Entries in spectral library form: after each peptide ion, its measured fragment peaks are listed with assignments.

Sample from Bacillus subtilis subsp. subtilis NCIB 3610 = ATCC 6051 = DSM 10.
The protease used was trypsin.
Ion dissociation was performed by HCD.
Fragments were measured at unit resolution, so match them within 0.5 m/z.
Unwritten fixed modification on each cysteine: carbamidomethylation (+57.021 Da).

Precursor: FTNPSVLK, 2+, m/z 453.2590
212.13	0.078
216.18	0.085
221.16	0.745 a2
222.06	0.065
231.15	0.207 b2-H2O
249.13	0.282 b2
260.20	0.193 y2
266.15	0.153
272.24	0.077 y5++
281.19	0.168
284.19	0.229
312.32	0.128
345.18	0.082 b3-H2O
359.25	0.112 y3
362.19	0.116
363.20	0.059
369.25	0.085
380.23	0.203
381.20	0.060
382.20	0.072
397.26	0.134
398.18	0.095
444.37	0.075 prec-H2O++
446.21	0.128 y4
481.20	0.086
511.20	0.081
523.24	0.059
525.24	0.067 y5-H2O
543.31	1.000 y5
544.36	0.129 y5 isotope
561.22	0.056
640.30	0.091 y6-NH3
657.29	0.830 y6
658.30	0.167 y6 isotope
689.30	0.066
722.32	0.058
758.35	0.552 y7
759.39	0.103
768.30	0.063
769.33	0.079
Probability: 0.99

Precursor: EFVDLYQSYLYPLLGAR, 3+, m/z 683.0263
211.19	0.063
223.07	0.037
231.12	0.042
249.18	0.146 a2
251.13	0.034
259.15	0.035
277.06	0.095 b2
292.21	0.056
303.20	0.093 y3
313.91	0.276 y6++
328.16	0.031
330.09	0.029
358.14	0.069 b3-H2O
361.20	0.044
362.23	0.034
364.16	0.029
395.36	0.096 y7++
416.23	0.141 y4
433.14	0.055
473.27	0.139 b4-H2O
474.38	0.034 b4-H2O isotope
491.26	0.040 b4
529.22	0.105 y5
586.20	0.092 b5-H2O
604.23	0.074 b5
609.21	0.048
626.29	1.000 y6
627.31	0.229 y6 isotope
749.25	0.047 b6-H2O
767.14	0.058
789.39	0.415 y7
790.42	0.113 y7 isotope
902.49	0.244 y8
903.61	0.083 y8 isotope
964.31	0.070 b8-H2O
965.50	0.042 b8-H2O isotope
982.36	0.041 b8
1065.60	0.061 y9
1152.59	0.094 y10
1153.68	0.059 y10 isotope
Probability: 0.99